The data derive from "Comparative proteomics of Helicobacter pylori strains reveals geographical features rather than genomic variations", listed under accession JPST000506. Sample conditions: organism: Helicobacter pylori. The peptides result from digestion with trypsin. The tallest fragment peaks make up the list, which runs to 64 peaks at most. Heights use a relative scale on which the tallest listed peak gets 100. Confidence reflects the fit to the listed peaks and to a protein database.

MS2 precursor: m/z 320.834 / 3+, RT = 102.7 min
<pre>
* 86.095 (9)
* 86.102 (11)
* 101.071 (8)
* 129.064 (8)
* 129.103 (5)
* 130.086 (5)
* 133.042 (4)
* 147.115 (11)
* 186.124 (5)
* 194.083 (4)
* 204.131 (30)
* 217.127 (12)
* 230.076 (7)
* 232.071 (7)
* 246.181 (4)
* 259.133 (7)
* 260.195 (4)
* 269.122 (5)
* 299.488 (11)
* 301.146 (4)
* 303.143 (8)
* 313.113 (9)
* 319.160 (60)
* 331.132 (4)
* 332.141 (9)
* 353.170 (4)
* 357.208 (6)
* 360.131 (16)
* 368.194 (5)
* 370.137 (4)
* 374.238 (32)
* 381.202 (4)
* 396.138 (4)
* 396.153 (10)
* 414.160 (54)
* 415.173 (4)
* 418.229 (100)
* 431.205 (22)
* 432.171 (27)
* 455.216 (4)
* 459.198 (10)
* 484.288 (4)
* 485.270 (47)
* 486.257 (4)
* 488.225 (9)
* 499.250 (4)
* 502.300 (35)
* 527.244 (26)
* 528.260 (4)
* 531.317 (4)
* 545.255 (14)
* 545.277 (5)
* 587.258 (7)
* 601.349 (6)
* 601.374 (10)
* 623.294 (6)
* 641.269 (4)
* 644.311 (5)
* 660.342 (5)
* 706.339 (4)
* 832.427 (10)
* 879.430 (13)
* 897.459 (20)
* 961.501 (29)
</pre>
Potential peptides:
#1 GAAC[Carbamidomethyl]VQNLK [0.99]
Mods: carbamidomethylation on C4; Calculated monoisotopic mass: 959.4859 Da; Explained intensity: 31%; Protein: Cytotoxin associated protein A (cagA, Q14U67); Precursor neutral mass: 959.480 Da; Order not fixed by the main ion series: G1-A2
What each peak is: 86.095 L/I immonium; 101.071 a2; 129.064 b2; 129.103 y1-H2O; 130.086 y1-NH3; 133.042 C(cam) immonium; 147.115 y1; 260.195 y2; 357.208 y3-NH3; 360.131 b4; 374.238 y3; 381.202 y6^2; 431.205 a5; 459.198 b5; 484.288 y4-H2O; 485.270 y4-NH3; 502.300 y4; 587.258 b6; 601.374 y5; 832.427 y7